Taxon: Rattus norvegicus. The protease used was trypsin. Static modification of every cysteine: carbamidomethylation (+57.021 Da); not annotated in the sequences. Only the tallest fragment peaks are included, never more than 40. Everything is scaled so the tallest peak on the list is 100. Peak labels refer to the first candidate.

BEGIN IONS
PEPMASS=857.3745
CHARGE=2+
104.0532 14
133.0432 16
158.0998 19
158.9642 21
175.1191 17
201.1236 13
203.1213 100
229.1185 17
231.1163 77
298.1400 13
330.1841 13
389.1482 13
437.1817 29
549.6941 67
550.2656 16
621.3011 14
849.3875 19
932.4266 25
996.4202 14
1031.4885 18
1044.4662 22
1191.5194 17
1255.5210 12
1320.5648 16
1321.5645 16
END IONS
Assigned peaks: 104.0532 immonium M, 133.0432 immonium C(cam), 175.1191 y1, 201.1236 VE-CO internal, 203.1213 a2, 229.1185 VE internal, 231.1163 b2, 330.1841 b3, 389.1482 VEC internal, 849.3875 y7, 932.4266 y8-CH4SO, 996.4202 y8, 1031.4885 y9-CH4SO, 1191.5194 y10-CH4SO, 1255.5210 y10, 1320.5648 y11-CH4SO, 1321.5645 y11-CH4SO isotope
Ranked matches:
* MVVECVM[+15.9949]NN[+0.9840]AICTR (prob. 30%)
* MVVECVM[+15.9949]N[+0.9840]NAICTR (prob. 25%)
* something unlisted (prob. 45%)
Localization is not certain.
Precursor neutral mass: 1712.734 Da